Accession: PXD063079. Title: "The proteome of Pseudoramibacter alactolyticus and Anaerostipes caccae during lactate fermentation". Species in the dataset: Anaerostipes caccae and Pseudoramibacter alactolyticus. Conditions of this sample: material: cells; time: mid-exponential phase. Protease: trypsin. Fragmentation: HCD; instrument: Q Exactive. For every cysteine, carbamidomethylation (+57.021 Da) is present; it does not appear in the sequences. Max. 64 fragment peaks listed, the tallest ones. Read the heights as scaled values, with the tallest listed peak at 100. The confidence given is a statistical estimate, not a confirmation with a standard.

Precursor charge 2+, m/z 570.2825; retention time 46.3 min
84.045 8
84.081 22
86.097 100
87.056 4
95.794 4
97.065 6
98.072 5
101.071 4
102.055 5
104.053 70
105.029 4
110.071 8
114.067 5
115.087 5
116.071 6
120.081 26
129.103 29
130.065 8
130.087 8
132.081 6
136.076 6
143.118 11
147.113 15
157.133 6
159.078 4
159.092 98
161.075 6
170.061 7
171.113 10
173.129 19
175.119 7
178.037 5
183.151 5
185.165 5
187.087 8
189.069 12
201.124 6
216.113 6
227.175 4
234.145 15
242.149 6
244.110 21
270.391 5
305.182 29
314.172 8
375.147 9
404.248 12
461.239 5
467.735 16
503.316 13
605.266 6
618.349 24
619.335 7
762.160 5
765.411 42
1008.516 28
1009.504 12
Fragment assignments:
- 147.113: y(1) +K
- 234.145: y(2) +S
- 305.182: y(3) +A
- 404.248: y(4) +V
- 503.316: y(5) +V
- 618.349: y(6) +D
- 765.411: y(7) +F
- 1008.516: y(9) +GW
- 189.069: b(2) +MG
- 375.147: b(3) +W
- 129.103: y(1)-H2O
- 130.087: y(1)-NH3
- 467.735: y(8)-NH3^2
- 161.075: a(2)
- 143.118: internal VA-CO
- 159.078: internal AS
- 171.113: internal VA
- 216.113: internal GW-CO
- 244.110: internal GW
- 314.172: internal DVV
- 461.239: internal FDVV
- 84.081: immonium K-NH3
- 104.053: immonium M
- 120.081: immonium F
- 159.092: immonium W
Possible sequences:
- MGWFDVVASK (confidence 0.99)
Precursor error: +2.0 ppm
Intensity explained: 65%
Protein: Adenylosuccinate synthetase (purA, B0MBL3)
Position in protein: 308-317
Protein's organism: Anaerostipes caccae
Precursor neutral mass: 1138.550 Da
Residues the ladder does not order: none